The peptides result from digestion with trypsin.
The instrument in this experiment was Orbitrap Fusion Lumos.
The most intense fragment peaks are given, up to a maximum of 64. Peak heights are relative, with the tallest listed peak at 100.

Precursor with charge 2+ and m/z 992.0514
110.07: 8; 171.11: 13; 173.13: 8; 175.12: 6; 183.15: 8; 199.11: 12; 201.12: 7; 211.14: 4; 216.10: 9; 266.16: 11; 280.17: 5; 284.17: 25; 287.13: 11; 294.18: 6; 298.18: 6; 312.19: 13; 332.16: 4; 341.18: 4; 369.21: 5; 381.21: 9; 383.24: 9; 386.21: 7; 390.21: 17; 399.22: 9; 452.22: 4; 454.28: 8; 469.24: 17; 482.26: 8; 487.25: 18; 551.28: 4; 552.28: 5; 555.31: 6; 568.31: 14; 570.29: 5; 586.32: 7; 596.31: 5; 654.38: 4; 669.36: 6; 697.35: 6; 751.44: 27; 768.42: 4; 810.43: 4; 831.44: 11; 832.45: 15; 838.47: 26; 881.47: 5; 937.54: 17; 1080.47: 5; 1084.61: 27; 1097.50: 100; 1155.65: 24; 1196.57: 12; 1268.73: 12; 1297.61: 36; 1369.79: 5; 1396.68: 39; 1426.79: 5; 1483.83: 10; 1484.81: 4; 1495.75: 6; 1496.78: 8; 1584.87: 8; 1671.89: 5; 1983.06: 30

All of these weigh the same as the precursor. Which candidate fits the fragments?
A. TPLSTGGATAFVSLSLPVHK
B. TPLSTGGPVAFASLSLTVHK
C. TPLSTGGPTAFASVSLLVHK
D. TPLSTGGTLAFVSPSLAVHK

TPLSTGGTLAFVSPSLAVHK, option D.

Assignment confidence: almost certain
Labelled peaks: 110.07 immonium H, 171.11 a2, 199.11 b2, 216.10 int. TGG, 266.16 y2-H2O, 280.17 int. PLS-H2O, 284.17 y2, 294.18 b3-H2O, 298.18 int. PLS, 312.19 b3, 369.21 int. PSLA, 381.21 b4-H2O, 383.24 y3, 399.22 b4, 454.28 y4, 482.26 b5-H2O, 596.31 b7-H2O, 654.38 y6, 697.35 b8-H2O, 751.44 y7, 810.43 b9-H2O, 838.47 y8, 881.47 b10-H2O, 937.54 y9, 1084.61 y10, 1155.65 y11, 1268.73 y12, 1369.79 y13, 1426.79 y14, 1483.83 y15, 1584.87 y16, 1671.89 y17